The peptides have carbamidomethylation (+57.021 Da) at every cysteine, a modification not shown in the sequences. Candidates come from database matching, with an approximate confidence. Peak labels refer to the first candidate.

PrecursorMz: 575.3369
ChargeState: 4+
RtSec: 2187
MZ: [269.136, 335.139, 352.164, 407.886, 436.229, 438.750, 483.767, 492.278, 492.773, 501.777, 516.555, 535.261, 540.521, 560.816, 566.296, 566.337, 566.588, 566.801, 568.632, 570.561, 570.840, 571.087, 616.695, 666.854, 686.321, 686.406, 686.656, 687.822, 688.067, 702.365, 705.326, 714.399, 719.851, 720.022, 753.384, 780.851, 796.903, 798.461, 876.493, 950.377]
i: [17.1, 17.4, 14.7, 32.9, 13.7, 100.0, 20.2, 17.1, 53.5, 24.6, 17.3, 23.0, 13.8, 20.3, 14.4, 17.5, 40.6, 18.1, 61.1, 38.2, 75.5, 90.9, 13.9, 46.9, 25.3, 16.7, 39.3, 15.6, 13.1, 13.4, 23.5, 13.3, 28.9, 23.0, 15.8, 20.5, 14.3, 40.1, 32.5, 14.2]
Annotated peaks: 560.816 y(10)^2 | 666.854 y(12)^2 +PD | 714.399 y(13)-H2O^2 | 570.840 p-H2O^4 | 571.087 p-NH3^4
Peptide call: EILKKIGALPDVEKSKDSKSL - uncertain, 60% / none of these - uncertain, 40%
Neutral mass: 2297.318 Da

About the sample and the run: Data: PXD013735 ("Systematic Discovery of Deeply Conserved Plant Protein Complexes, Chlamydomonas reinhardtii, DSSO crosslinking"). The sample was sourced from Chlamydomonas reinhardtii. Conditions of this sample: run type: fraction series; strain: UTEX 90; material: whole-cell native extract; treatment: DSSO crosslinking (0.5 mM, 1 hour); extract: size exclusion chromatography fraction of native extract; fraction: SEC fraction 14. Proteins were cut into peptides with chymotrypsin. The mass spectrometer used was Orbitrap Fusion Lumos, with CID as the fragmentation method.